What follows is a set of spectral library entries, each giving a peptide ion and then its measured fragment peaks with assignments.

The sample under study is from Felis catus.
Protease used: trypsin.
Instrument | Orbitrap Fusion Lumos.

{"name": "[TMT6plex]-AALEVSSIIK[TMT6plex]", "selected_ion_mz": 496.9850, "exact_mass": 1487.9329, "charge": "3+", "mz": [102.055, 105.066, 110.071, 120.081, 136.076, 173.128, 175.119, 177.113, 178.239, 213.033, 220.075, 230.170, 248.070, 256.129, 275.103, 301.207, 323.653, 343.255, 372.245, 376.276, 485.329, 489.360, 549.247, 577.283, 586.379, 602.442, 604.305, 614.371, 621.326, 646.298, 689.476, 713.439, 745.367, 776.509, 778.459, 782.460, 800.472, 851.481, 869.492, 887.503], "intensity": [6, 10, 11, 41, 9, 6, 8, 5, 16, 6, 8, 30, 34, 12, 8, 6, 9, 5, 14, 96, 23, 96, 6, 5, 6, 14, 5, 100, 5, 88, 9, 22, 16, 9, 7, 13, 6, 5, 26, 11], "ann": ["Imm-E", "", "", "", "", "", "", "", "", "", "", "intact tag", "", "", "", "b1", "", "", "b2", "y1", "b3", "y2", "", "", "a4", "y3", "", "b4", "", "", "y4", "b5", "", "y5", "", "b6-H2O", "b6", "", "b7-H2O", "b7"]}
P(correct): 99%

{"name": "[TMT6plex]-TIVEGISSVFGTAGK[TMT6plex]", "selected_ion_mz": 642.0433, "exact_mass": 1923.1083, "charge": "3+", "mz": [102.055, 110.071, 120.081, 136.075, 159.091, 175.119, 185.092, 227.102, 230.170, 322.187, 376.276, 399.266, 421.762, 433.297, 488.319, 489.288, 504.335, 512.349, 512.851, 520.779, 528.845, 529.321, 543.371, 587.387, 657.380, 662.404, 672.416, 702.402, 710.411, 729.434, 737.339, 765.417, 797.525, 809.469, 838.470, 850.419, 872.472, 998.572, 1080.638, 1097.633], "intensity": [12, 23, 59, 21, 18, 11, 15, 13, 40, 14, 38, 15, 11, 45, 15, 11, 16, 16, 28, 11, 17, 20, 11, 15, 16, 22, 12, 14, 16, 63, 19, 12, 100, 19, 23, 13, 13, 24, 33, 12], "ann": ["Imm-E", "", "Imm-F", "", "", "", "", "", "intact tag", "", "y1", "", "", "y2", "", "y8-H2O++", "y3", "", "", "", "", "", "b3", "", "", "y5", "b4", "", "", "b5", "", "", "", "y6", "", "", "", "b8-H2O", "", "b9-H2O"]}
P(correct): 99%

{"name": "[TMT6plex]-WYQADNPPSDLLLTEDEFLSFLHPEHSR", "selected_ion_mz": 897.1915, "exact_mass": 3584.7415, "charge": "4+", "mz": [101.071, 110.071, 120.081, 175.119, 178.240, 230.170, 248.181, 341.146, 379.160, 397.171, 412.758, 416.250, 579.315, 608.280, 625.305, 642.404, 693.812, 707.372, 711.422, 729.435, 762.363, 775.436, 778.408, 784.410, 824.506, 842.520, 875.452, 893.433, 953.537, 970.579, 1007.478, 1022.514, 1083.659, 1090.812, 1109.547, 1140.679, 1150.624, 1222.631, 1290.144, 1369.696], "intensity": [14, 19, 23, 15, 29, 32, 15, 16, 12, 23, 15, 29, 30, 14, 91, 20, 16, 37, 19, 42, 53, 14, 26, 29, 14, 37, 14, 79, 27, 53, 100, 21, 19, 14, 38, 19, 15, 15, 15, 13], "ann": ["Imm-Q", "Imm-H", "Imm-F", "y1", "", "intact tag", "", "", "", "internal PPSD", "", "b1", "b2", "y5-NH3", "y5", "", "", "b3", "", "", "y6", "", "b4", "", "", "", "y7", "b5", "", "", "b6", "y8", "", "", "y9", "", "", "y10", "y22++", "y11"]}
P(correct): 99%